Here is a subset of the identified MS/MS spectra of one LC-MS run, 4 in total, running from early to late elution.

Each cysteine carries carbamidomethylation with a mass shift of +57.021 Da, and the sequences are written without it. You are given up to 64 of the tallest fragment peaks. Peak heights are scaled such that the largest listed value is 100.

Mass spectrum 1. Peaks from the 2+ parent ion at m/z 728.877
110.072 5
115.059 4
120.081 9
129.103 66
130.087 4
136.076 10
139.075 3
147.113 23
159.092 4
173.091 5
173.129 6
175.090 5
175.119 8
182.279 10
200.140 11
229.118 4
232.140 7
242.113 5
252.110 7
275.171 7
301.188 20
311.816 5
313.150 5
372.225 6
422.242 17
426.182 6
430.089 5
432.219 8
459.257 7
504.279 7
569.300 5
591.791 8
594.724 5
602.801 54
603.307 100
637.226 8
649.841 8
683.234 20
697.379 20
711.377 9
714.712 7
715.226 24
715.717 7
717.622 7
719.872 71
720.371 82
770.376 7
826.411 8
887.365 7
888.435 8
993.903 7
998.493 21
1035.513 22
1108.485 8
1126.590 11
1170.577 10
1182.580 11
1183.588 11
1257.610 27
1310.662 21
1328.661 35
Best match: KASTATAEQFFQK [0.99]
Molecular formula: C65H101N17O21 | Matched intensity: 49% | Measured neutral mass: 1455.739 Da
Ions assigned: 120.081 [imm. F], 129.103 [y1-H2O], 130.087 [y1-NH3], 147.113 [y1], 173.091 [internal TA], 200.140 [b2], 275.171 [y2], 422.242 [y3], 459.257 [b5], 591.791 [b11++], 719.872 [precursor-H2O++], 720.371 [precursor-NH3++], 826.411 [y6], 888.435 [b9], 998.493 [y8], 1035.513 [b10], 1170.577 [y10], 1182.580 [b11], 1183.588 [b11 13C], 1257.610 [y11], 1328.661 [y12]

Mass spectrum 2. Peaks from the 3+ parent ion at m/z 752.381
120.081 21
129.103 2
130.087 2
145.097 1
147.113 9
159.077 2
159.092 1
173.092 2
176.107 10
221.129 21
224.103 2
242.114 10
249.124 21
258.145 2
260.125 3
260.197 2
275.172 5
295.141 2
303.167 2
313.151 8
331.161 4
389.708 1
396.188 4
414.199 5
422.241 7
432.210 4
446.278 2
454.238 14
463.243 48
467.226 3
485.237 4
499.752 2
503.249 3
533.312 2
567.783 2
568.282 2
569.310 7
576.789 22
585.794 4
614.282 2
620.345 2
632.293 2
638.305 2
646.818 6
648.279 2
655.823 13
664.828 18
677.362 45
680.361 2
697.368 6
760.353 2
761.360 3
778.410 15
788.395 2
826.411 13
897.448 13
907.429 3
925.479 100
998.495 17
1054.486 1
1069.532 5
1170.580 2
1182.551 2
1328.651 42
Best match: Q[Deamidated]DTPRSIKASTATAEQFFQK [0.90] / QDTPRSIKASTATAEQFFQK via the M+1 peak [0.10]
Molecular formula: C98H155N27O34 | Matched intensity: 39% | Measured neutral mass: 2254.121 Da
Ions assigned for the leading candidate: 120.081 [imm. F], 129.103 [y1-H2O], 130.087 [y1-NH3], 147.113 [y1], 242.114 [internal AST-H2O], 258.145 [y2-NH3], 260.125 [internal AST], 275.172 [y2], 331.161 [internal ASTA], 422.241 [y3], 499.752 [y8++], 569.310 [y4], 576.789 [y10-H2O++], 585.794 [y10++], 655.823 [y12-H2O++], 664.828 [y12++], 697.368 [y5], 826.411 [y6], 897.448 [y7], 998.495 [y8], 1069.532 [y9], 1170.580 [y10], 1328.651 [y12]

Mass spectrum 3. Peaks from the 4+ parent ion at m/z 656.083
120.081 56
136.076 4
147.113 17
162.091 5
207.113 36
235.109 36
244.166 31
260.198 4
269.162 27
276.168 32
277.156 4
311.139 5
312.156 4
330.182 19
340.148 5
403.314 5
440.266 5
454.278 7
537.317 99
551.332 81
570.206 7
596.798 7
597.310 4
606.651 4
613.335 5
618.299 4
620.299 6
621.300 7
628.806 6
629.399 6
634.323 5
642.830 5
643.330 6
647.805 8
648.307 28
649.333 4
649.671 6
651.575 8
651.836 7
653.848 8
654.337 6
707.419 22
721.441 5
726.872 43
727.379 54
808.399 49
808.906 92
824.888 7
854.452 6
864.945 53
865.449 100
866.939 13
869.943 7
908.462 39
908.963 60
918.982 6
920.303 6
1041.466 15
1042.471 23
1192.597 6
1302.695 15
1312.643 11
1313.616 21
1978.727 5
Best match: [Acetyl]-FPIMKFSLYFLAYEDKNDIPK [0.90]
Molecular formula: C127H185N25O33S | Matched intensity: 50% | Measured neutral mass: 2620.303 Da
Ions assigned: 120.081 [imm. F], 136.076 [imm. Y], 147.113 [y1], 162.091 [a1], 244.166 [y2], 277.156 [y7+++], 330.182 [b5++], 596.798 [y10++], 651.836 [precursor-NH3++++], 726.872 [y12++], 727.379 [y12++ 13C], 808.399 [y13++], 808.906 [y13++ 13C], 864.945 [y14++], 865.449 [y14++ 13C], 908.462 [y15++], 908.963 [y15++ 13C], 1192.597 [y10]

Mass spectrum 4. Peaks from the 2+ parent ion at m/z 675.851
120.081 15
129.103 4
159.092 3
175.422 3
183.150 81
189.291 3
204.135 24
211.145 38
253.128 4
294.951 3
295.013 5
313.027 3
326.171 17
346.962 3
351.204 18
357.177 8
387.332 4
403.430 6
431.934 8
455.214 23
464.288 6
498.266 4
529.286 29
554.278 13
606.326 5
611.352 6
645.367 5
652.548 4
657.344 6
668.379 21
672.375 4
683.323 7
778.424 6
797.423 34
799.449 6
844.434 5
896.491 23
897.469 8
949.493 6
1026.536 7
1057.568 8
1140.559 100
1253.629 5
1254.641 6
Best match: PIDEVQ[Deamidated]GFLFGK [0.99]
Molecular formula: C64H95N13O19 | Matched intensity: 74% | Measured neutral mass: 1349.687 Da
Ions assigned: 120.081 [imm. F], 129.103 [y1-H2O], 183.150 [a2], 204.135 [y2], 211.145 [b2], 326.171 [b3], 351.204 [y3], 455.214 [b4], 464.288 [y4], 554.278 [b5], 611.352 [y5], 668.379 [y6], 683.323 [b6], 797.423 [y7], 896.491 [y8], 1140.559 [y10], 1253.629 [y11], 1254.641 [y11 13C]

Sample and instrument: Taxon: Homo sapiens. Fragmentation technique: HCD.